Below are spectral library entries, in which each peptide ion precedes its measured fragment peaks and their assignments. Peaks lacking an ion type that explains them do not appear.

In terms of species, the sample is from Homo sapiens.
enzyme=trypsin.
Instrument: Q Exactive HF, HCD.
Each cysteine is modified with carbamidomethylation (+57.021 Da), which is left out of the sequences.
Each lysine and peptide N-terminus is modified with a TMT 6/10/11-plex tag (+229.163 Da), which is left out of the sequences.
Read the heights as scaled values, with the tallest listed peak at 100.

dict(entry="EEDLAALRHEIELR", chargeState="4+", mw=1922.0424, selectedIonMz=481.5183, ions={603.282: (100, "b3"), 288.203: (36, "y2"), 175.119: (25, "y1"), 488.255: (23, "b2"), 604.348: (18, "y10++"), 359.212: (17, "b1"), 568.831: (14, "y9++"), 796.431: (13, "y6"), 716.366: (13, "b4"), 230.170: (12, "whole tag"), 530.330: (10, "y4"), 110.072: (10, "Imm-H"), 659.372: (8, "y5"), 460.260: (7, "a2"), 158.092: (7, "y1-NH3"), 533.312: (6, "y8++"), 331.218: (5, "a1"), 417.245: (5, "y3"), 271.176: (5, "y2-NH3"), 112.087: (5, "Imm-R-NH3"), 341.229: (4, "internal-ALR")})
Probability: 0.99

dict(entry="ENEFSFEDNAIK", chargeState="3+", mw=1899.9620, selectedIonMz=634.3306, ions={120.081: (100, "Imm-F"), 376.275: (80, "y1"), 602.298: (56, "b3"), 489.360: (49, "y2"), 230.170: (34, "whole tag"), 818.388: (33, "b5-H2O"), 836.398: (31, "b5"), 749.367: (29, "b4"), 359.212: (17, "b1"), 574.303: (16, "a3"), 473.255: (15, "b2"), 560.397: (14, "y3"), 721.372: (13, "a4"), 808.404: (11, "a5"), 245.077: (8, "internal-ED"), 674.440: (7, "y4"), 230.077: (7, "internal-DN"), 955.470: (7, "a6"), 227.066: (6, "internal-ED-H2O"), 789.465: (6, "y5"), 983.467: (6, "b6"), 277.118: (5, "internal-EF"), 249.123: (5, "internal-EF-CO"), 1227.538: (5, "b8")})
Probability: 0.99

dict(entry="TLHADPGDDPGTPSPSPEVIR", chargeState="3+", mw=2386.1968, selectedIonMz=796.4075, ions={767.425: (100, "b5"), 981.537: (89, "y9"), 230.170: (60, "whole tag"), 444.302: (58, "b2"), 385.135: (48, "internal-DPGD"), 110.072: (41, "Imm-H"), 384.216: (40, "b5++"), 581.361: (35, "b3"), 155.081: (30, "internal-PG"), 613.367: (30, "y5"), 331.218: (29, "b1"), 270.108: (27, "internal-DPG"), 175.119: (26, "y1"), 157.097: (23, "internal-PS-CO"), 185.092: (23, "internal-PS"), 652.398: (22, "b4"), 291.184: (21, "b3++"), 884.482: (21, "y8"), 553.366: (18, "a3"), 1236.658: (16, "y12"), 576.280: (16, "b9++"), 326.171: (15, "internal-PEV"), 700.398: (12, "y6"), 1151.554: (11, "b9"), 227.102: (10, "internal-PE"), 256.129: (10, "internal-PGT"), 416.307: (10, "a2"), 307.187: (10, "y5++")})
Probability: 0.99

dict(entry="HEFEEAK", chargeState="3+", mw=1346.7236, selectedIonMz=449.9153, ions={120.081: (100, "Imm-F"), 367.229: (77, "b1"), 230.170: (64, "whole tag"), 496.271: (63, "b2"), 376.276: (44, "y1"), 447.313: (41, "y2"), 576.355: (20, "y3"), 339.234: (20, "a1"), 248.639: (15, "b2++"), 468.277: (13, "a2"), 184.118: (12, "b1++"), 643.340: (10, "b3"), 558.345: (10, "y3-H2O"), 705.397: (8, "y4"), 322.173: (8, "b3++"), 249.123: (7, "internal-EF-CO"), 687.387: (6, "y4-H2O"), 615.345: (6, "a3"), 772.382: (5, "b4"), 277.118: (4, "internal-EF"), 110.072: (4, "Imm-H")})
Probability: 0.99